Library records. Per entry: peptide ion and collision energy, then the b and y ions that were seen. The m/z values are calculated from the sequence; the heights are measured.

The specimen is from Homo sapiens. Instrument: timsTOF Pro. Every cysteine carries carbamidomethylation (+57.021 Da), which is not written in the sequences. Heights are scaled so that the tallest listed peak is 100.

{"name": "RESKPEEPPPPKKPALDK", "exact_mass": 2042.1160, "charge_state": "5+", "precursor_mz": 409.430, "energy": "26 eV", "mass_to_charge": [373.183, 428.712, 446.261, 448.782, 477.238, 497.308, 501.278, 543.314, 598.331, 671.409, 727.373, 799.504, 856.416, 896.556], "rel_int": [52, 46, 32, 71, 47, 51, 77, 34, 19, 40, 24, 100, 60, 6], "label": ["b3", "b7++", "y4", "y8++", "b8++", "y9++", "b4", "y5", "b5", "y6", "b6", "y7", "b7", "y8"]}

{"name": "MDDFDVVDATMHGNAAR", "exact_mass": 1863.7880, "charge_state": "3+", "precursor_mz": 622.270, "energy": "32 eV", "mass_to_charge": [313.162, 362.102, 378.682, 429.206, 431.236, 488.258, 509.170, 522.238, 571.772, 621.306, 625.316, 678.820, 752.354, 756.357, 809.868, 822.334, 857.405, 867.381, 928.442, 1008.398, 1043.469, 1142.537], "rel_int": [31, 48, 43, 31, 21, 35, 35, 31, 33, 36, 100, 37, 25, 21, 55, 3, 25, 41, 41, 20, 25, 3], "label": ["y6++", "b3", "y7++", "y8++", "y4", "y5", "b4", "y10++", "y11++", "y12++", "y6", "y13++", "y14++", "y7", "y15++", "b7", "y8", "y16++", "y9", "b9", "y10", "y11"]}

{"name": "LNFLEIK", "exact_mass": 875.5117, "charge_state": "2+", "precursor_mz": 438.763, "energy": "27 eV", "mass_to_charge": [228.134, 260.197, 375.203, 389.239, 502.324, 617.329, 649.392, 763.435], "rel_int": [64, 65, 39, 99, 25, 73, 100, 54], "label": ["b2", "y2", "b3", "y3", "y4", "b5", "y5", "y6"]}

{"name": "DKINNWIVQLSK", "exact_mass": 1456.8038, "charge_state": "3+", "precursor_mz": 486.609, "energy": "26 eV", "mass_to_charge": [234.145, 244.129, 287.682, 347.229, 471.256, 475.287, 574.356, 585.299, 687.440, 771.378, 884.462], "rel_int": [85, 100, 56, 39, 64, 38, 83, 45, 56, 71, 76], "label": ["y2", "b2", "y5++", "y3", "b4", "y4", "y5", "b5", "y6", "b6", "b7"]}

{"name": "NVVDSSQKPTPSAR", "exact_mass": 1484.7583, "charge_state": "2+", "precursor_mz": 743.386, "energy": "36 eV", "mass_to_charge": [246.156, 313.187, 428.214, 430.241, 515.246, 531.289, 628.341, 756.436, 884.495, 1173.586], "rel_int": [91, 100, 94, 79, 72, 51, 58, 81, 26, 56], "label": ["y2", "b3", "b4", "y4", "b5", "y5", "y6", "y7", "y8", "y11"]}

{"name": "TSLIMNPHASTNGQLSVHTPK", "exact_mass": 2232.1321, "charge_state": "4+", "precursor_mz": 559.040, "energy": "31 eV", "mass_to_charge": [244.166, 334.690, 345.213, 482.272, 483.772, 577.287, 581.341, 668.373, 670.352, 738.881, 757.391, 781.457, 787.408, 844.429, 876.441, 909.949, 944.970, 965.487, 966.491, 966.537, 995.494, 1080.580, 1181.627, 1339.696], "rel_int": [42, 63, 100, 49, 63, 32, 31, 56, 40, 36, 65, 44, 49, 34, 24, 31, 21, 13, 36, 39, 51, 25, 31, 16], "label": ["y2", "y6++", "y3", "y4", "y9++", "b11++", "y5", "y6", "y13++", "y14++", "b7", "y7", "y15++", "y16++", "b17++", "y17++", "b18++", "b9", "y18++", "y9", "b19++", "y10", "y11", "y13"]}

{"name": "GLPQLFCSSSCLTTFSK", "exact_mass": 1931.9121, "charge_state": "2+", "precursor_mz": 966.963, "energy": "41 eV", "mass_to_charge": [396.224, 482.261, 509.308, 583.309, 656.377, 696.393, 816.407, 856.423, 903.439, 943.455, 1030.487, 1117.519, 1277.550, 1424.618], "rel_int": [100, 86, 90, 57, 36, 46, 7, 36, 30, 17, 67, 45, 55, 44], "label": ["b4", "y4", "b5", "y5", "b6", "y6", "b7", "y7", "b8", "y8", "y9", "y10", "y11", "y12"]}

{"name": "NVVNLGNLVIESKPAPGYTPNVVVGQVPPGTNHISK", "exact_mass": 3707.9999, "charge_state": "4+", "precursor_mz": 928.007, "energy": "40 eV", "mass_to_charge": [214.119, 234.145, 313.187, 427.230, 475.756, 484.288, 525.291, 540.314, 589.320, 597.336, 617.831, 667.365, 690.896, 699.378, 711.378, 716.899, 756.400, 824.462, 853.453, 871.981, 923.531, 933.510, 950.505, 984.033, 1032.560, 1036.615, 1049.574, 1081.074, 1089.581, 1139.115, 1165.119, 1165.658, 1177.632, 1188.650, 1234.654, 1333.722, 1393.745], "rel_int": [49, 31, 39, 42, 53, 40, 20, 49, 51, 35, 35, 53, 24, 21, 23, 26, 22, 26, 33, 35, 28, 18, 100, 57, 23, 37, 20, 34, 38, 18, 23, 27, 18, 20, 10, 11, 42], "label": ["b2", "y2", "b3", "b4", "y9++", "y4", "y10++", "b5", "y11++", "b6", "y12++", "y13++", "b13++", "y6", "b7", "y14++", "y7", "b8", "y8", "y17++", "b9", "b18++", "y9", "b19++", "b20++", "b10", "y10", "y21++", "b21++", "b22++", "y23++", "b11", "y11", "b23++", "y12", "y13", "y27++"]}

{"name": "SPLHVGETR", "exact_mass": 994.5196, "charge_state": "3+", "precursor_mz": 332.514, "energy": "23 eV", "mass_to_charge": [276.167, 405.209, 406.225, 411.211, 462.231, 561.299, 591.325, 698.358, 811.442], "rel_int": [62, 51, 78, 62, 87, 62, 99, 100, 70], "label": ["y2", "y3", "y7++", "b8++", "y4", "y5", "b6", "y6", "y7"]}

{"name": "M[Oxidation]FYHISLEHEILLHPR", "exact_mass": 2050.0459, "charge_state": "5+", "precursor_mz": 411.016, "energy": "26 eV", "mass_to_charge": [272.172, 409.231, 458.174, 522.315, 595.233, 635.399, 748.483, 877.525, 1014.584], "rel_int": [97, 80, 37, 100, 52, 64, 33, 58, 33], "label": ["y2", "y3", "b3", "y4", "b4", "y5", "y6", "y7", "y8"]}